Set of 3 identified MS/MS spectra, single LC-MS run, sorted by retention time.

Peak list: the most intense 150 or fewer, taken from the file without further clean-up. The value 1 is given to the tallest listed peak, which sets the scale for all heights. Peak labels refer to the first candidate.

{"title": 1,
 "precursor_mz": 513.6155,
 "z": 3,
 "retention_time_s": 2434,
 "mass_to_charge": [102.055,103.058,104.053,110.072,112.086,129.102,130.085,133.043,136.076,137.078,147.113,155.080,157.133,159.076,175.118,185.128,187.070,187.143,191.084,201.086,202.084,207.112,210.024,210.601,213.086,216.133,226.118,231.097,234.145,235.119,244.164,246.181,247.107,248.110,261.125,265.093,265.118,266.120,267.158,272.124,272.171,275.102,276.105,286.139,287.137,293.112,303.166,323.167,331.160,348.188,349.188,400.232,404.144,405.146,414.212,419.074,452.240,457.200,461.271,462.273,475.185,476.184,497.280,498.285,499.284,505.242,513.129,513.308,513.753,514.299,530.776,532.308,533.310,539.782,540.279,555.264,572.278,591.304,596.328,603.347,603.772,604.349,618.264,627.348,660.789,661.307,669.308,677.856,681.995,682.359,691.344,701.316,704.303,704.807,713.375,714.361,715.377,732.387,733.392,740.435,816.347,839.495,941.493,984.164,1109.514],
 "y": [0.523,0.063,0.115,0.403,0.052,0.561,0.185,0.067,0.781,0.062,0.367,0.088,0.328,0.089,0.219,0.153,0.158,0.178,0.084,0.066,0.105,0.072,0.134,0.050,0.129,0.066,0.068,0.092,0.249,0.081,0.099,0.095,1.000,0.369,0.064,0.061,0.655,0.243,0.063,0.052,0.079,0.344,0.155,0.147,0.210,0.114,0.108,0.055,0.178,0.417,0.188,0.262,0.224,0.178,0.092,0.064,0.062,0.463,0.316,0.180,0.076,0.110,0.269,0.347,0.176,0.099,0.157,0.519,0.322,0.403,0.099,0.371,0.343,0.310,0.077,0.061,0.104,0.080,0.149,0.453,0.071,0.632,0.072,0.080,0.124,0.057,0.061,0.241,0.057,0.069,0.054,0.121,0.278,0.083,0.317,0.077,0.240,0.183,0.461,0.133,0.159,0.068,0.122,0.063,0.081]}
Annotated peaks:
147.113 y1+
246.181 y2+
941.493 y8+
539.782 y9++
596.328 y10++
677.856 y11++
452.240 y11+++
713.375 y12++
185.128 b2+
348.188 b3+
461.271 b4+
129.102 y1-H2O+
130.085 y1-NH3+
530.776 y9-H2O++
157.133 a2+
414.212 internal YLH
102.055 immonium E
110.072 immonium H
136.076 immonium Y
103.058 immonium E iso1
137.078 immonium Y iso1
349.188 b3+ iso1
462.273 b4+ iso1
540.279 y9++ iso1
Interpretation: LAYLHSHKDEVVK (prob. 0.99)
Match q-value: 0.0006 | Residues the ladder does not order: S6-V11

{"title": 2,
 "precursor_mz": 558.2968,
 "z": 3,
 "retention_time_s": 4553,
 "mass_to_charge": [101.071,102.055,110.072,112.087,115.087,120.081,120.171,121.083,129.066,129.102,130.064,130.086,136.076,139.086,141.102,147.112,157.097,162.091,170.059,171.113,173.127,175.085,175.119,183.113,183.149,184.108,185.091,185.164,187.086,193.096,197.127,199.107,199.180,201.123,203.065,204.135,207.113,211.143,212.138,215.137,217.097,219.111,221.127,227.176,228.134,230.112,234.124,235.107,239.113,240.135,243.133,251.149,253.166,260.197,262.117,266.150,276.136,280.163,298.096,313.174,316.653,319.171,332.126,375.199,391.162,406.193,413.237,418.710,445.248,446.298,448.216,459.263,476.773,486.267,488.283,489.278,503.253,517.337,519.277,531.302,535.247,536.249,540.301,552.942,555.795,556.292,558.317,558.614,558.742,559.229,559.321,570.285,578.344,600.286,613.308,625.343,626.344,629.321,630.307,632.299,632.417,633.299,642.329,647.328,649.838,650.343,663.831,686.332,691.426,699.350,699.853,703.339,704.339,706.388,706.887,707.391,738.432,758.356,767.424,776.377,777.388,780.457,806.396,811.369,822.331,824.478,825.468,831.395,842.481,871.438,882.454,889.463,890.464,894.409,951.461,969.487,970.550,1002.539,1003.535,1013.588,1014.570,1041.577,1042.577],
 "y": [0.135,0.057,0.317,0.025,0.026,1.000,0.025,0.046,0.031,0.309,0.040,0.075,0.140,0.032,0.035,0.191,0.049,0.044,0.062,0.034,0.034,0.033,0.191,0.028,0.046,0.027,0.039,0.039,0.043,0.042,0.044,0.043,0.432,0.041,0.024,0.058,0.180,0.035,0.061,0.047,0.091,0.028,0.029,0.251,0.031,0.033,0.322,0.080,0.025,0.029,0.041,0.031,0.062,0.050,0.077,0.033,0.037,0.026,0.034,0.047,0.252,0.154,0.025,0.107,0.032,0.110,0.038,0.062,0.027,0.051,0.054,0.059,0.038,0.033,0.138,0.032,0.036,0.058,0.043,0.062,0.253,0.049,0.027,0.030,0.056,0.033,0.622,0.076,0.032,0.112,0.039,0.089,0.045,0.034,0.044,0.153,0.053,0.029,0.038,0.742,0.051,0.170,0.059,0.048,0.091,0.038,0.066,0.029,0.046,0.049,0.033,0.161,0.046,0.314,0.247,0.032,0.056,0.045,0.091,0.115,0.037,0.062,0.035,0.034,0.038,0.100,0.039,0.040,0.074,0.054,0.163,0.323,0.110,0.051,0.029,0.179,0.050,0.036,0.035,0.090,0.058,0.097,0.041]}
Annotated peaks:
175.119 y1+
319.171 y3+
448.216 y4+
535.247 y5+
632.299 y6+
316.653 y6++
703.339 y7+
831.395 y8+
649.838 y12++
706.388 y13++
262.117 b2+
375.199 b3+
531.302 b4+
266.150 b4++
842.481 b7+
970.550 b8+
1041.577 b9+
824.478 b7-H2O+
825.468 b7-NH3+
413.237 b7-NH3++
476.773 b8-H2O++
234.124 a2+
1013.588 a9+
157.097 internal PS-CO
183.149 internal PL-CO
185.091 internal PS
197.127 internal LT-H2O
211.143 internal PL
215.137 internal LT
230.112 internal TQ
101.071 immonium Q
102.055 immonium E
112.087 immonium R-NH3
120.081 immonium F
121.083 immonium F iso1
536.249 y5+ iso1
633.299 y6+ iso1
650.343 y12++ iso1
704.339 y7+ iso1
706.887 y13++ iso1
707.391 y13++ iso2
1042.577 b9+ iso1
Interpretation: NFLRPLTQAPSEGSR (prob. 0.99)
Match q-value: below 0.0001 | Residues the ladder does not order: N1-F2, P5-T7, G13-S14

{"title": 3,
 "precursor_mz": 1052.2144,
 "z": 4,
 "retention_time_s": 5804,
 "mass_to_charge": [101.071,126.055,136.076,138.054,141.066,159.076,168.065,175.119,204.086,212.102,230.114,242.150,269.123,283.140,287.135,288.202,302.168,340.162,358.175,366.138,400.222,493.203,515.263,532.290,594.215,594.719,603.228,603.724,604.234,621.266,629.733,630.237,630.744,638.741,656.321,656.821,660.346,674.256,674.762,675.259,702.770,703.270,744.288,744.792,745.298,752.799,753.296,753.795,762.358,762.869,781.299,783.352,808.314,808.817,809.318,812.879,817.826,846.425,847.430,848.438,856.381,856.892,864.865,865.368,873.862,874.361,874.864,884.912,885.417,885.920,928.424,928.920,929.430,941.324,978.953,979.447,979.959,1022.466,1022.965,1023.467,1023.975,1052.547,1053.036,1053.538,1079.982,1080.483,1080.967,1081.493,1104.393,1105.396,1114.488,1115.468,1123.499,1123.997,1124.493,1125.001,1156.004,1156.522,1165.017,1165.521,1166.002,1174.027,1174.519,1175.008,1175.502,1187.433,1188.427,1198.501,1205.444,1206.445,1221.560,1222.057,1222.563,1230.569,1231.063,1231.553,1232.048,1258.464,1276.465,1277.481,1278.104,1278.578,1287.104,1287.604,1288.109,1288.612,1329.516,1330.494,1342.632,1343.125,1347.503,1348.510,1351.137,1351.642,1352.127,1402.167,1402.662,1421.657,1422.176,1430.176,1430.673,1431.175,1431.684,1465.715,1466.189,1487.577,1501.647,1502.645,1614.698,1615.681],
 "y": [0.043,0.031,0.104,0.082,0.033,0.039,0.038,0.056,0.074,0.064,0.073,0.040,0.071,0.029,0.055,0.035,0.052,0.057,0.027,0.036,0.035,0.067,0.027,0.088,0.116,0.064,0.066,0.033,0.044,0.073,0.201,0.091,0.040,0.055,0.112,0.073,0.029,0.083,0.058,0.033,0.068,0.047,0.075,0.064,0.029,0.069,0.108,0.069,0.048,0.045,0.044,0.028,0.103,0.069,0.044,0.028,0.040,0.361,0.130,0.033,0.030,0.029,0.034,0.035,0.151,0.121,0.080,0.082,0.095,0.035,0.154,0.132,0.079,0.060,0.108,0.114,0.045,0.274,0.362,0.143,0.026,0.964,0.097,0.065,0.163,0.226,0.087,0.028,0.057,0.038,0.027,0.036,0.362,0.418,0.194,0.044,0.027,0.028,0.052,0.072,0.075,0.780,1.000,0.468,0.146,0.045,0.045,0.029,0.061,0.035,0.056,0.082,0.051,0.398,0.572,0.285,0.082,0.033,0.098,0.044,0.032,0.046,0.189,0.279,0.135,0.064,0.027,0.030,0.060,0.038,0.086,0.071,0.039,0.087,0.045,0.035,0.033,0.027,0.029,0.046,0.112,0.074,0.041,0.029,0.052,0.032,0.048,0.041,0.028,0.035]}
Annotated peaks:
175.119 y1+
532.290 y4+
302.168 y5++
660.346 y6+
846.425 y7+
656.321 y11++
762.358 y13++
812.879 y14++
884.912 y16++
928.424 y17++
978.953 y18++
1022.466 y19++
1079.982 y20++
1123.499 y21++
1174.027 y22++
1230.569 y23++
1287.104 y24++
1351.137 y25++
1430.176 y27++
1465.715 y28++
493.203 b5+
621.266 b6+
781.299 b7+
941.324 b8+
1104.393 b9+
1205.444 b10+
1276.465 b11+
1347.503 b12+
515.263 y4-NH3+
1114.488 y21-H2O++
1165.017 y22-H2O++
1221.560 y23-H2O++
1278.104 y24-H2O++
1278.578 y24-NH3++
1342.632 y25-NH3++
1421.657 y27-NH3++
1187.433 b10-H2O+
1258.464 b11-H2O+
1329.516 b12-H2O+
1330.494 b12-NH3+
1487.577 b14-H2O+
1614.698 b31-NH3++
753.296 a7+
141.066 internal GT-H2O
159.076 internal GT
212.102 internal TQ-H2O
230.114 internal TQ
242.150 internal QL
269.123 internal GTQ-H2O
287.135 internal GTQ
358.175 internal PPY
400.222 internal GTQL
101.071 immonium Q
136.076 immonium Y
656.821 y11++ iso1
847.430 y7+ iso1
848.438 y7+ iso2
885.417 y16++ iso1
885.920 y16++ iso2
928.920 y17++ iso1
979.447 y18++ iso1
1022.965 y19++ iso1
1023.467 y19++ iso2
1023.975 y19++ iso3
1080.483 y20++ iso1
1105.396 b9+ iso1
1123.997 y21++ iso1
1124.493 y21++ iso2
1125.001 y21++ iso3
1165.521 y22-H2O++ iso1
1188.427 b10-H2O+ iso1
1206.445 b10+ iso1
1222.057 y23-H2O++ iso1
1222.563 y23-H2O++ iso2
1231.063 y23++ iso1
1287.604 y24++ iso1
1288.109 y24++ iso2
1288.612 y24++ iso3
1343.125 y25-NH3++ iso1
1348.510 b12+ iso1
1351.642 y25++ iso1
1430.673 y27++ iso1
1431.175 y27++ iso2
1431.684 y27++ iso3
Interpretation: YGSGQQC(cam)C(cam)YTAAGTQLLTSDSTSGSTPDRGHDWGAPPYR (prob. 0.99)
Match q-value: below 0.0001 | Residues the ladder does not order: Y1-Q5, G13-T14, G24-S25, P27-D28, R29-D32, P36-Y38

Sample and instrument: This one is from Mus musculus. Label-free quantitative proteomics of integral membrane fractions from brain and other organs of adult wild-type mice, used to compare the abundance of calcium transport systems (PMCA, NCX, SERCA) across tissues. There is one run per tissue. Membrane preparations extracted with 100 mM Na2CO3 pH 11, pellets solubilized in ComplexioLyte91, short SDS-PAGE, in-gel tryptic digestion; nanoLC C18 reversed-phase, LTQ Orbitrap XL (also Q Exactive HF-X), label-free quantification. Recorded for this sample: genotype: wild type; material: spleen; extract: integral membrane fraction (carbonate-extracted); time: adult. Protease: trypsin.